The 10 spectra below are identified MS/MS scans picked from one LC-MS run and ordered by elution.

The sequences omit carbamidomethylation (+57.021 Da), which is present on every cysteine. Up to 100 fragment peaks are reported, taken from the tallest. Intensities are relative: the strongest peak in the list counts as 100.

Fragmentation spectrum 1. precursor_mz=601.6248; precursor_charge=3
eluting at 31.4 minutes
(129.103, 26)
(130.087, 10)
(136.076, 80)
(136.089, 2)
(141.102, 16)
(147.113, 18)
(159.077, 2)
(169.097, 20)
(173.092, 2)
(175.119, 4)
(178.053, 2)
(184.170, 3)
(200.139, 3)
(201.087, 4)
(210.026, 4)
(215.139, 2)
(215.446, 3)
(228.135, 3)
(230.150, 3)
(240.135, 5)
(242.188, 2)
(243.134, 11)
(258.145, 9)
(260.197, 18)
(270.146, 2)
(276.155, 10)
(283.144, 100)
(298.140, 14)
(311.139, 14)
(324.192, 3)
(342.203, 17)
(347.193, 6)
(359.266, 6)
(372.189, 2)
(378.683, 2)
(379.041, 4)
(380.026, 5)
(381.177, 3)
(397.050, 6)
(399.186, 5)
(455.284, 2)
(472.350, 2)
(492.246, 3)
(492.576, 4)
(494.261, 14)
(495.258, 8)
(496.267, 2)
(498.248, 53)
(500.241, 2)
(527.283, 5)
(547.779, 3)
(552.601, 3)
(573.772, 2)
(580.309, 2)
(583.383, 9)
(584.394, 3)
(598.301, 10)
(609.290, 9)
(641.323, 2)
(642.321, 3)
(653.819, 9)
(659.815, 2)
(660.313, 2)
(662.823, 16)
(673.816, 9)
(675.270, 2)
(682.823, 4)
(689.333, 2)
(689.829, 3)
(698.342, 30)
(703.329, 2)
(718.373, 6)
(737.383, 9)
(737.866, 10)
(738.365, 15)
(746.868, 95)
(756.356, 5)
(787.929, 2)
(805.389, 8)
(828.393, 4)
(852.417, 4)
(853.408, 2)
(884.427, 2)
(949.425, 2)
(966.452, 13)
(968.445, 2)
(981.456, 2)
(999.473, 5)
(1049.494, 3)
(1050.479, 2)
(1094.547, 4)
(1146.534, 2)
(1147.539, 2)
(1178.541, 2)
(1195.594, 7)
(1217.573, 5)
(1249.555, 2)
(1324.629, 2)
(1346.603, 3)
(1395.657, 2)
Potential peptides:
- FYPAETKNDKDFAEK, 99%
Assignments:
m/z 129.103: y1-H2O
m/z 130.087: y1-NH3
m/z 136.076: imm(Y)
m/z 141.102: int. PA-CO
m/z 147.113: y1
m/z 169.097: int. PA
m/z 173.092: int. AE-CO
m/z 201.087: int. AE
m/z 230.150: int. TK
m/z 258.145: y2-H2O
m/z 276.155: y2
m/z 283.144: a2
m/z 298.140: int. PAE
m/z 311.139: b2
m/z 347.193: y3
m/z 399.186: int. PAET
m/z 494.261: y4
m/z 498.248: y13+++
m/z 527.283: int. PAETK
m/z 547.779: y9++
m/z 552.601: y14+++
m/z 598.301: y10++
m/z 609.290: y5
m/z 641.323: int. PAETKN
m/z 653.819: y11-H2O++
m/z 662.823: y11++
m/z 689.333: y12-H2O++
m/z 689.829: y12-NH3++
m/z 698.342: y12++
m/z 737.383: y6
m/z 737.866: y13-H2O++
m/z 738.365: y13-H2O++ isotope
m/z 746.868: y13++
m/z 828.393: y14++
m/z 852.417: y7
m/z 949.425: y8-NH3
m/z 966.452: y8
m/z 1094.547: y9
m/z 1195.594: y10
m/z 1324.629: y11

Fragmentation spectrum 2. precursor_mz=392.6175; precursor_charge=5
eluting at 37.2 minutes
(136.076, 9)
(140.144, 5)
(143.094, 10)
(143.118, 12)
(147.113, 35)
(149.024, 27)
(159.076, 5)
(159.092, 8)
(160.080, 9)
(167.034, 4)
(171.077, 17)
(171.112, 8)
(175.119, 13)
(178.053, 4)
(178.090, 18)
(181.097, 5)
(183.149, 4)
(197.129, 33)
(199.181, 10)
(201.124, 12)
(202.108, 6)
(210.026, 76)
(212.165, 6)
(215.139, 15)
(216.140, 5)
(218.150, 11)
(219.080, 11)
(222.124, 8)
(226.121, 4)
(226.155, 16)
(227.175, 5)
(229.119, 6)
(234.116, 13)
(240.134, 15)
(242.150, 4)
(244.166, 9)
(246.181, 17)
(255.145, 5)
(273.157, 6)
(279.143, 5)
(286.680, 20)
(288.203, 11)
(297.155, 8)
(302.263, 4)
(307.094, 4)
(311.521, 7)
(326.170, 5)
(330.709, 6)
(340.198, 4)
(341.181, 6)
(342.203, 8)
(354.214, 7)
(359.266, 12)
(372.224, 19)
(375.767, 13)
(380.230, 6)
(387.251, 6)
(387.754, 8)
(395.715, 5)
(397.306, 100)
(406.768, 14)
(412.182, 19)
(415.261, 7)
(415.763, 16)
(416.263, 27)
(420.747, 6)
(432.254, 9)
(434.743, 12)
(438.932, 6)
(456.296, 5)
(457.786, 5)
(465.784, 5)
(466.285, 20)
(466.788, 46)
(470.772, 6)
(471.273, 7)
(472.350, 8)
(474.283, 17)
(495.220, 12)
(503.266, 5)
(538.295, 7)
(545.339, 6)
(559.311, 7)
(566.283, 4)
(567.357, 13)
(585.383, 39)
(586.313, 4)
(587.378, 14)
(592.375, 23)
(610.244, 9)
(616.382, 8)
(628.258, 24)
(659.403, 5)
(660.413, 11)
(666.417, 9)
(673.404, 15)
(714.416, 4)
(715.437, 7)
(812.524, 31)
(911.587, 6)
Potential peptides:
- QKGDTDMGSKVPKDILVK, 99%
Assignments:
m/z 147.113: y1
m/z 240.134: b2-NH3
m/z 246.181: y2
m/z 297.155: b3-NH3
m/z 359.266: y3
m/z 406.768: y7++
m/z 412.182: b4-NH3
m/z 438.932: y12+++
m/z 456.296: y8++
m/z 472.350: y4
m/z 587.378: y5
m/z 592.375: y11++
m/z 628.258: b6-NH3
m/z 812.524: y7
m/z 911.587: y8

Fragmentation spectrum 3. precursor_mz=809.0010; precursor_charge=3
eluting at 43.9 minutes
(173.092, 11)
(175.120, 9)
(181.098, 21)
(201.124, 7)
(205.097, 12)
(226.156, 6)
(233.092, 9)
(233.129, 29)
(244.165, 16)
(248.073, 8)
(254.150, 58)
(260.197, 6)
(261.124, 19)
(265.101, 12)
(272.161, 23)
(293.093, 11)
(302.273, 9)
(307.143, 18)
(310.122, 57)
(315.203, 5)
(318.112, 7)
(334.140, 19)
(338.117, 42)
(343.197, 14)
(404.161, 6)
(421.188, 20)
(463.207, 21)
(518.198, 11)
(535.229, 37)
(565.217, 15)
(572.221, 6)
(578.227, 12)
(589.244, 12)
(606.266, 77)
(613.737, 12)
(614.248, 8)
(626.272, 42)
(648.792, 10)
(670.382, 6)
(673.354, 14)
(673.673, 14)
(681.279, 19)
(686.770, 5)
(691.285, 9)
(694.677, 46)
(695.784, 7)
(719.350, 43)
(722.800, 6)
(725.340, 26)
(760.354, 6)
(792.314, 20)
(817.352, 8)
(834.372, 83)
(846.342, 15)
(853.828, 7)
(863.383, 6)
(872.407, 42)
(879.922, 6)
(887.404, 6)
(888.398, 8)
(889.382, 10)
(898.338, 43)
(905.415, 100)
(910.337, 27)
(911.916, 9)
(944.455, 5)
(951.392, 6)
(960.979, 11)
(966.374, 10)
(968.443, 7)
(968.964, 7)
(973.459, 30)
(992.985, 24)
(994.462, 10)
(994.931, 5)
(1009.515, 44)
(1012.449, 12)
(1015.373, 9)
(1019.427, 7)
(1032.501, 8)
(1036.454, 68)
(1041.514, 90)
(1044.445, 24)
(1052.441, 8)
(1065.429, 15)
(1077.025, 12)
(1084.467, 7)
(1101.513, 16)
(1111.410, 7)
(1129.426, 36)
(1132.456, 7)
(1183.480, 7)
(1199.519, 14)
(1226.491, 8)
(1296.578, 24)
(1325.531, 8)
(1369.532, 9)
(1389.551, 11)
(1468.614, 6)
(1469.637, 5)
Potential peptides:
- YCTNM(ox)EK(me)GDPYMADIANNCK, 99%
Assignments:
m/z 307.143: y2
m/z 318.112: int. MAD
m/z 404.161: y3-NH3
m/z 421.188: y3
m/z 518.198: y4-NH3
m/z 535.229: y4
m/z 565.217: b9++
m/z 578.227: int. PYMAD
m/z 589.244: y5-NH3
m/z 606.266: y5
m/z 613.737: b10++
m/z 648.792: y11++
m/z 686.770: b11-NH3++
m/z 719.350: y6
m/z 817.352: y7-NH3
m/z 834.372: y7
m/z 853.828: b14++
m/z 887.404: y8-H2O
m/z 888.398: y8-NH3
m/z 905.415: y8
m/z 1019.427: y9-NH3
m/z 1036.454: y9
m/z 1065.429: b9-CH4SO
m/z 1111.410: b9-H2O
m/z 1129.426: b9
m/z 1199.519: y10
m/z 1226.491: b10
m/z 1296.578: y11
m/z 1389.551: b11
m/z 1468.614: y13

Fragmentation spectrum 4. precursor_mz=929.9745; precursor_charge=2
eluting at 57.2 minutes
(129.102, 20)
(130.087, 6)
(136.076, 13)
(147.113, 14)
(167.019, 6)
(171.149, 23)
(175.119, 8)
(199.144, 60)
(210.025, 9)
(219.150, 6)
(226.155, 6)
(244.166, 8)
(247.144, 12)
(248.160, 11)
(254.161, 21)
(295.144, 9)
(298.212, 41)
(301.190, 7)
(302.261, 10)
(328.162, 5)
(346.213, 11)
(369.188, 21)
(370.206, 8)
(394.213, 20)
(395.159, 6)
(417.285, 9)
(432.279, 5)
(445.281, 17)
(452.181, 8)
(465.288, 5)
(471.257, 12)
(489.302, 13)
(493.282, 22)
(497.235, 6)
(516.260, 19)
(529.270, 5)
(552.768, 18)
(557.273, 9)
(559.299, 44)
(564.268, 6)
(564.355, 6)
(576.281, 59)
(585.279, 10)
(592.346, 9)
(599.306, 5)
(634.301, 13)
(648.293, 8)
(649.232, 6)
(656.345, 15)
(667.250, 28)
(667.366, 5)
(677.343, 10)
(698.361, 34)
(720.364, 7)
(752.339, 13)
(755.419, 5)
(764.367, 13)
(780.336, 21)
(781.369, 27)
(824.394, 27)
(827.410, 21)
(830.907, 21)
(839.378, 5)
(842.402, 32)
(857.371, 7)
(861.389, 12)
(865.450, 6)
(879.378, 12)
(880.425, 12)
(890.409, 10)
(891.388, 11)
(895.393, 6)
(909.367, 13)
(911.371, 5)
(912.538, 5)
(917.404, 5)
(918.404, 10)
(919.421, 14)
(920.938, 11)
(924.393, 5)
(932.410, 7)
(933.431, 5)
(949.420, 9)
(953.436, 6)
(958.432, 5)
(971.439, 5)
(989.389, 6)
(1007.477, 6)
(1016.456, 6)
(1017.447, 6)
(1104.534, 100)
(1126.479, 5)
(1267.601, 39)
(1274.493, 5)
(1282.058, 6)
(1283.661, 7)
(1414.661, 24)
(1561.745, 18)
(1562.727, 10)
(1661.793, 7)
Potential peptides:
- VVVFFYPKDSTPGCTK(me), 90%
- VVVFFYPK(me)DSTPGCTK, 10%
Positional isomers that this scan does not fully resolve.
Assignments, taking the likeliest candidate:
m/z 136.076: imm(Y)
m/z 171.149: a2
m/z 199.144: b2
m/z 219.150: int. VF-CO
m/z 226.155: int. PK
m/z 244.166: y2-H2O
m/z 247.144: int. VF
m/z 295.144: int. FF
m/z 298.212: b3
m/z 346.213: int. VVF
m/z 394.213: int. VFF
m/z 417.285: a4
m/z 445.281: b4
m/z 493.282: int. VVFF
m/z 552.768: y10++
m/z 557.273: int. VFFY
m/z 564.355: a5
m/z 576.281: y5
m/z 592.346: b5
m/z 634.301: y11++
m/z 755.419: b6
m/z 764.367: y7
m/z 781.369: y13++
m/z 830.907: y14++
m/z 861.389: y8-H2O
m/z 879.378: y8
m/z 880.425: y15++
m/z 1007.477: y9
m/z 1104.534: y10
m/z 1267.601: y11
m/z 1283.661: b11
m/z 1414.661: y12
m/z 1561.745: y13

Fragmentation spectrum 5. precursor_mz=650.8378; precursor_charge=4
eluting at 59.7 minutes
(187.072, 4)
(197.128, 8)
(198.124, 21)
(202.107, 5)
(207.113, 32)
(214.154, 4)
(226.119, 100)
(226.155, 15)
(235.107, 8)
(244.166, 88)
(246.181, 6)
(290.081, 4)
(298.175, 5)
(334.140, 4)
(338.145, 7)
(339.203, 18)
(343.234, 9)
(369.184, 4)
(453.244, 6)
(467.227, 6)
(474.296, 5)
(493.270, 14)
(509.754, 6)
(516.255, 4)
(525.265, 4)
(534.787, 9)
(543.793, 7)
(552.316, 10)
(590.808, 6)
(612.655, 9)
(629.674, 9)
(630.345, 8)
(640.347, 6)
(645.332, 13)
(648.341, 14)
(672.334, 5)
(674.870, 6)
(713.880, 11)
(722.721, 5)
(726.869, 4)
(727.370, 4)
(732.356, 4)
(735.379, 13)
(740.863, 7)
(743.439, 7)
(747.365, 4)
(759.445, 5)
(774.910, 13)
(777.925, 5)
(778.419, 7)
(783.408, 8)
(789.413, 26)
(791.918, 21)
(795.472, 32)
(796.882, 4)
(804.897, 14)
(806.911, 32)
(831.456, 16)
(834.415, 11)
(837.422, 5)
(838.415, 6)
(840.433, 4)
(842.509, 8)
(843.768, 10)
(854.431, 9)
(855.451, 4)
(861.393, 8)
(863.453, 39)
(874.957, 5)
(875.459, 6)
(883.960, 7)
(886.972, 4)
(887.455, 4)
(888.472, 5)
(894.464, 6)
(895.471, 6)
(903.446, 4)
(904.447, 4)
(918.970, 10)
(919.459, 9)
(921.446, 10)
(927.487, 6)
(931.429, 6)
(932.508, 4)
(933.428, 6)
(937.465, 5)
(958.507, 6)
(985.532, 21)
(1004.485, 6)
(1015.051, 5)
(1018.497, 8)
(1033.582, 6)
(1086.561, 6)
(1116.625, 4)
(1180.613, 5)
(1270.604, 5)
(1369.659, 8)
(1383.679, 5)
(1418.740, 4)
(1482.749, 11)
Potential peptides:
- AYAEHLKNTGRVELPSWCDLVK(me), 90%
- AYAEHLKNTGRVELPSWCD(me)LVK, 10%
Positional isomers that this scan does not fully resolve.
Assignments, taking the likeliest candidate:
m/z 207.113: a2
m/z 235.107: b2
m/z 298.175: int. LPS
m/z 338.145: int. AEH
m/z 509.754: y8++
m/z 648.341: y5
m/z 722.721: y18+++
m/z 726.869: b13-NH3++
m/z 727.370: b13-NH3++ isotope
m/z 735.379: b13++
m/z 783.408: b14-NH3++
m/z 789.413: y20+++
m/z 791.918: b14++
m/z 834.415: y6
m/z 843.768: y21+++
m/z 874.957: b16-H2O++
m/z 875.459: b16-NH3++
m/z 883.960: b16++
m/z 894.464: y15++
m/z 903.446: y7-H2O
m/z 904.447: y7-H2O isotope
m/z 921.446: y7
m/z 958.507: y16++
m/z 1015.051: y17++
m/z 1018.497: y8

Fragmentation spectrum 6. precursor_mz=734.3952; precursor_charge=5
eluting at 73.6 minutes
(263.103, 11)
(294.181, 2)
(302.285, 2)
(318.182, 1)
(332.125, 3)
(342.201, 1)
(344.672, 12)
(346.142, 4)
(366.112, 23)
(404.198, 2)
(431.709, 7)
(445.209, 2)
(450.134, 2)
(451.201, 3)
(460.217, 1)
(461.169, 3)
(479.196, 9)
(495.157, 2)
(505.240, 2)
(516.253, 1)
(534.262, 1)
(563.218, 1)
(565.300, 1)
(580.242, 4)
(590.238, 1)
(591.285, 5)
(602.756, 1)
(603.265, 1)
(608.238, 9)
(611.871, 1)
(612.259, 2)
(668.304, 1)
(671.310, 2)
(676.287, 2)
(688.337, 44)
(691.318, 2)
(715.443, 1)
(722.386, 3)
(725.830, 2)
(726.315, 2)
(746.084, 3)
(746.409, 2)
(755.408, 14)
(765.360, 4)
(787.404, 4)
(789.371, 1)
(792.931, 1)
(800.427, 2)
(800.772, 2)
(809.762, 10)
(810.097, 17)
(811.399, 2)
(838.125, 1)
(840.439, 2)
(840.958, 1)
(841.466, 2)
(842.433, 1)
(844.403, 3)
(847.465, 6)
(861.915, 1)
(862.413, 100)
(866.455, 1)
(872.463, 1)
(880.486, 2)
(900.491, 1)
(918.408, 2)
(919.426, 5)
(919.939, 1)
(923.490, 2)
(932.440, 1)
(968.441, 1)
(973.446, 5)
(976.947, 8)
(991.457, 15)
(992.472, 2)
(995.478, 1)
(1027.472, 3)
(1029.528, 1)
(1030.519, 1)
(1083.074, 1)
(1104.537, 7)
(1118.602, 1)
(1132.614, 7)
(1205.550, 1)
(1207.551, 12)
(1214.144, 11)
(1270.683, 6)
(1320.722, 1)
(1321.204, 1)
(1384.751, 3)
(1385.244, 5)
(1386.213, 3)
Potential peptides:
- VVELRKPMGLVLEEDERGNVYIVEIVPGSNASR, 90%
Assignments:
m/z 342.201: int. VEL
m/z 344.672: y7++
m/z 516.253: y5-H2O
m/z 534.262: y5
m/z 591.285: y6
m/z 611.871: b11++
m/z 671.310: y7-NH3
m/z 688.337: y7
m/z 722.386: b19+++
m/z 755.408: b20+++
m/z 787.404: y8
m/z 800.427: y15-H2O++
m/z 809.762: b21+++
m/z 810.097: b21+++ isotope
m/z 847.465: b22+++
m/z 880.486: b23+++
m/z 900.491: y9
m/z 923.490: b24+++
m/z 1029.528: y10
m/z 1083.074: b19++
m/z 1132.614: b20++
m/z 1214.144: b21++
m/z 1270.683: b22++
m/z 1384.751: b24++
m/z 1385.244: b24++ isotope

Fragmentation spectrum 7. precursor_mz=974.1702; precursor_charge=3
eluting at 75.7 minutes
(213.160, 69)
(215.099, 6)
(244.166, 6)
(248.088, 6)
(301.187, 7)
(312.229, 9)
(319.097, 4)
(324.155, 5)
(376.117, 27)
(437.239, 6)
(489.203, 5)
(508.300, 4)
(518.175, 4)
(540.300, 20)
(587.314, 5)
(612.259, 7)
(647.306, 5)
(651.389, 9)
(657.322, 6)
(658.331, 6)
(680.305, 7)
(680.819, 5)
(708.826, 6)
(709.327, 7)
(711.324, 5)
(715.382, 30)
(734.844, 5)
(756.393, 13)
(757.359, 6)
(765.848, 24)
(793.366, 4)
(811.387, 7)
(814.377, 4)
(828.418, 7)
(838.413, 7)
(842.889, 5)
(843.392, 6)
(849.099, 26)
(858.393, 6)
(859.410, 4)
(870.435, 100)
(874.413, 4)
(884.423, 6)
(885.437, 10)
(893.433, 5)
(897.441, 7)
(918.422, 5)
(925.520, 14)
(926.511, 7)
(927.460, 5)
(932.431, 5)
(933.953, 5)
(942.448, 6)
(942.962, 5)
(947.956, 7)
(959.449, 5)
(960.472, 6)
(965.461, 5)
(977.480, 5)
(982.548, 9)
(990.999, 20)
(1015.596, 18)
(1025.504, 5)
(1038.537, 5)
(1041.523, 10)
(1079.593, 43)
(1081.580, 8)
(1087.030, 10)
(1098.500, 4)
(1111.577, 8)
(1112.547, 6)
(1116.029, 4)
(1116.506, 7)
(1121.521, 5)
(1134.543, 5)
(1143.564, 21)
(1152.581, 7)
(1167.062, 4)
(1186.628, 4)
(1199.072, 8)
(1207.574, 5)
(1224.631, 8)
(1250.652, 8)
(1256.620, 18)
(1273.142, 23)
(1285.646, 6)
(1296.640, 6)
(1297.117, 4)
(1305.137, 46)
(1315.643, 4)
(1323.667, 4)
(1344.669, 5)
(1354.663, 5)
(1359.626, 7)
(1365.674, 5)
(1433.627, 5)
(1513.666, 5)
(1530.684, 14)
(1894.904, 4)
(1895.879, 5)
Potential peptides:
- IVVPPELGYVEGCK(me)DGNPGPIPM(ox)GLGPK, 99%
Assignments:
m/z 213.160: b2
m/z 244.166: y2
m/z 301.187: y3
m/z 312.229: b3
m/z 324.155: int. PPE
m/z 437.239: int. PPEL
m/z 508.300: y11-CH4SO++
m/z 540.300: y11++
m/z 657.322: int. PPELGY
m/z 715.382: y7
m/z 870.435: y25+++
m/z 925.520: y9
m/z 927.460: y18++
m/z 982.548: y10
m/z 1015.596: y11-CH4SO
m/z 1079.593: y11
m/z 1087.030: y21++
m/z 1134.543: y22-H2O++
m/z 1143.564: y22++
m/z 1199.072: y23-H2O++
m/z 1250.652: y13
m/z 1256.620: y24++
m/z 1273.142: y25-CH4SO++
m/z 1296.640: y25-NH3++
m/z 1305.137: y25++
m/z 1354.663: y26++
m/z 1365.674: y14

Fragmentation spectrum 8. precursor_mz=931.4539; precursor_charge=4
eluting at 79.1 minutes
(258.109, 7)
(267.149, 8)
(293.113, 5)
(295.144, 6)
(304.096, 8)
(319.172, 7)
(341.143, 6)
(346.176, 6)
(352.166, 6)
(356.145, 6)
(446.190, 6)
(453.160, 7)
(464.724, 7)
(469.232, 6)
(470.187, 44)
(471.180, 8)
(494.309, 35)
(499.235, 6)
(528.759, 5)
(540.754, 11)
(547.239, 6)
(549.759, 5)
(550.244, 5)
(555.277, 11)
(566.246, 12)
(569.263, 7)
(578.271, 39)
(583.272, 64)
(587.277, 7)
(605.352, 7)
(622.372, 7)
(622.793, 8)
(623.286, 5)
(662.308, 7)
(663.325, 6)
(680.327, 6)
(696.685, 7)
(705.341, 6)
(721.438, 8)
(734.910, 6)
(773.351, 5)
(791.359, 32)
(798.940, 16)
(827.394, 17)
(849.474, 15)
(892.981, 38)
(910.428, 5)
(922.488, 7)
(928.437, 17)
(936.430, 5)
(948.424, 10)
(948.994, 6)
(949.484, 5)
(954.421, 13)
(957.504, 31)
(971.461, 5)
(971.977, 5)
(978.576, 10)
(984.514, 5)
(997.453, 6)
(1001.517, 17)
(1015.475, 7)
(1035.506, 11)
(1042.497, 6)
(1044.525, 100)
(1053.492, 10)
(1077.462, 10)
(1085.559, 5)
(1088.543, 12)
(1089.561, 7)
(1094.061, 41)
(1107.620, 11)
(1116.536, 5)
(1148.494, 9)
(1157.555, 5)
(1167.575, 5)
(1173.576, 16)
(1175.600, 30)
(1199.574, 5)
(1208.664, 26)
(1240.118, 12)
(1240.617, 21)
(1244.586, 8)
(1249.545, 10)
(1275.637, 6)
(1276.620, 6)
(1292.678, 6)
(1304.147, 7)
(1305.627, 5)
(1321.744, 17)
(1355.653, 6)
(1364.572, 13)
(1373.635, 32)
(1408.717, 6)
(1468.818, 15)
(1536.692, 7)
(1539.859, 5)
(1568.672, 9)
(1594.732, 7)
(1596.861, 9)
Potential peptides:
- NPEEIPFTSTGAEYVCE(me)STGAFLTEEKVQPHLK, 99%
Assignments:
m/z 258.109: int. GAE
m/z 293.113: int. EY
m/z 304.096: int. CE(me)
m/z 341.143: b3
m/z 346.176: int. PFT
m/z 356.145: int. PEE
m/z 453.160: b4-NH3
m/z 469.232: int. PEEI
m/z 470.187: b4
m/z 494.309: y4
m/z 555.277: a5
m/z 566.246: b5-NH3
m/z 583.272: b5
m/z 605.352: y5-NH3
m/z 622.372: y5
m/z 662.308: b6-H2O
m/z 680.327: b6
m/z 696.685: y18+++
m/z 721.438: y6
m/z 734.910: y12++
m/z 798.940: y14++
m/z 827.394: b7
m/z 849.474: y15++
m/z 892.981: y16++
m/z 910.428: b8-H2O
m/z 928.437: b8
m/z 978.576: y8
m/z 997.453: b9-H2O
m/z 1015.475: b9
m/z 1035.506: y18-H2O++
m/z 1044.525: y18++
m/z 1085.559: y19-NH3++
m/z 1094.061: y19++
m/z 1107.620: y9
m/z 1116.536: b10
m/z 1175.600: y20++
m/z 1208.664: y10
m/z 1240.118: y21++
m/z 1240.617: y21++ isotope
m/z 1244.586: b12
m/z 1275.637: y22++
m/z 1304.147: y23++
m/z 1321.744: y11
m/z 1373.635: b13
m/z 1468.818: y12
m/z 1536.692: b14
m/z 1539.859: y13
m/z 1596.861: y14
Likely co-fragmented peptide: FFGFDTAENEEAWGSR (2+), giving b2 295.144, y3 319.172, b3 352.166, b4 499.235, y8 948.424, y9 1077.462, y10 1148.494, y11 1249.545, y12 1364.572, y14 1568.672

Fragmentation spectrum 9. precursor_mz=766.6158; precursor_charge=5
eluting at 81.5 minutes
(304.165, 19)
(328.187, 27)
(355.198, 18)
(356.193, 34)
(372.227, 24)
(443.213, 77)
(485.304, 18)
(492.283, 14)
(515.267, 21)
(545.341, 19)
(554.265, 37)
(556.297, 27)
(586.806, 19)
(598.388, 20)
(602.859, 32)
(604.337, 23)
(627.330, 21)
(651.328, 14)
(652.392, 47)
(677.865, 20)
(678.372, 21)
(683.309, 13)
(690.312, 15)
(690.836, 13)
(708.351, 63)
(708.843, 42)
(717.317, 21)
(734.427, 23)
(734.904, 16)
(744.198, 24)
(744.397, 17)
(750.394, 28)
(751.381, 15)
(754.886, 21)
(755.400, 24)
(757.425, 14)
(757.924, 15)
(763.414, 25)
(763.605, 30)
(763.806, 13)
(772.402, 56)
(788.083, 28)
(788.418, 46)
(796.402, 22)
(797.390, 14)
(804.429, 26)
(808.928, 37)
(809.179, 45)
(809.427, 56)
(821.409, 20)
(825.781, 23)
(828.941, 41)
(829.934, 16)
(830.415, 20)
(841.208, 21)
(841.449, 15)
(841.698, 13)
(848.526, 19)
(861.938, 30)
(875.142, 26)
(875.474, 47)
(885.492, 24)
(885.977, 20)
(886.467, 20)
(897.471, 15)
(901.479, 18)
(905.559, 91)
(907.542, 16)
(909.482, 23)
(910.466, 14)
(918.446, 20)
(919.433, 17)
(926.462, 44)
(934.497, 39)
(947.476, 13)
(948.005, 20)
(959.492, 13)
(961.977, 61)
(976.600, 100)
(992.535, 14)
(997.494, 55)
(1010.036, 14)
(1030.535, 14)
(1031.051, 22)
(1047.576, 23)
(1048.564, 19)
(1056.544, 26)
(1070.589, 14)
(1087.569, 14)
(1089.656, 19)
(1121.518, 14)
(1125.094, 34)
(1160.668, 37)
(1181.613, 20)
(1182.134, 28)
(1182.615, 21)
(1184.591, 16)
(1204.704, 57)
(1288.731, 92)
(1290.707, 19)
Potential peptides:
- LNQLKPVNYHFIIGSSTFLLKNEPLEEMLRER, 90%
Assignments:
m/z 304.165: y2
m/z 356.193: b3
m/z 515.267: y12+++
m/z 586.806: y9++
m/z 604.337: b10++
m/z 651.328: y10++
m/z 677.865: b11++
m/z 678.372: b11++ isotope
m/z 708.351: y11++
m/z 750.394: y19+++
m/z 772.402: y12++
m/z 788.083: y20+++
m/z 788.418: y20+++ isotope
m/z 825.781: y21+++
m/z 828.941: y13++
m/z 885.492: y14++
m/z 897.471: b16-H2O++
m/z 907.542: b8
m/z 948.005: b17-H2O++
m/z 1030.535: b18++
m/z 1070.589: b9
m/z 1087.569: y18-H2O++
m/z 1125.094: y19++
m/z 1181.613: y20++

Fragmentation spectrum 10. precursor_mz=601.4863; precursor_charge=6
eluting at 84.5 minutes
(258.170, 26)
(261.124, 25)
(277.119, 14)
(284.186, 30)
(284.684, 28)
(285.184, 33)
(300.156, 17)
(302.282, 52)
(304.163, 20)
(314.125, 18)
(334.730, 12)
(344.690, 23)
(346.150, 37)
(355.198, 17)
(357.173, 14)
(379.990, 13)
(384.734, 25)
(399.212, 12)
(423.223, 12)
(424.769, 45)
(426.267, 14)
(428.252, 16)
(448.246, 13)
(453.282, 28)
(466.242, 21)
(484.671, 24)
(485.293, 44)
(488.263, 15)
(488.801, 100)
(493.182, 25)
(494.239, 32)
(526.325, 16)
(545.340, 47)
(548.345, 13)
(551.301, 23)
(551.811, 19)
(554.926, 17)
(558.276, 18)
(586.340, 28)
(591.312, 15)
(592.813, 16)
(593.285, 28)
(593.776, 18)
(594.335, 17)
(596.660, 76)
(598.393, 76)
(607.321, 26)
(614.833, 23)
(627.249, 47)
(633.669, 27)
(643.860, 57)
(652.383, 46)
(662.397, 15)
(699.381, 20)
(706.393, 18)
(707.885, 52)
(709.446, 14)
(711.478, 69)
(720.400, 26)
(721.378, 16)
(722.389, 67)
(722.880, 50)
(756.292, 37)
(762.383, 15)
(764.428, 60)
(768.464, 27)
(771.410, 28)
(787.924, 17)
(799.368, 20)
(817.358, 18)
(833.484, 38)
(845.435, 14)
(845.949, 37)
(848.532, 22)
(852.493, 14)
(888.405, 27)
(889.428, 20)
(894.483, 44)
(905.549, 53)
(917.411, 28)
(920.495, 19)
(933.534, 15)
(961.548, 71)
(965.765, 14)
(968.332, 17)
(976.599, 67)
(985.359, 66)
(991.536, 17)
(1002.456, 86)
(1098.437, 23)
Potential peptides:
- KTPLPDHIQAVQDPFEPYLQDIIKEVREER, 90%
Assignments:
m/z 304.163: y2
m/z 344.690: y5++
m/z 357.173: int. LQD
m/z 423.223: int. PLPD
m/z 494.239: int. DHIQ
m/z 551.301: b10++
m/z 586.340: y9++
m/z 596.660: y14+++
m/z 643.860: y10++
m/z 699.381: y11-NH3++
m/z 707.885: y11++
m/z 722.389: b13++
m/z 762.383: b14-NH3++
m/z 764.428: y12++
m/z 771.410: b7-H2O
m/z 845.949: y13++
m/z 894.483: y14++

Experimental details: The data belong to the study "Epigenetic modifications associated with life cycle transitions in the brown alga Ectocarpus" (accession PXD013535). Sample species: Ectocarpus siliculosus. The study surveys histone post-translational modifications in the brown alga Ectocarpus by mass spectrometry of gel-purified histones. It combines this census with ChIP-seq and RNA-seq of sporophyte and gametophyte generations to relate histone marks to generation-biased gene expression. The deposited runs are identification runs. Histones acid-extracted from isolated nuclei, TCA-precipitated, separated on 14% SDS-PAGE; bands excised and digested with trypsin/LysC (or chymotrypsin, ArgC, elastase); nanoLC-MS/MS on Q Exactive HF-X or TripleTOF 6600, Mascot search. Peptides were generated by digestion with trypsin. Mass spectrometer Q Exactive HF-X, fragmentation HCD.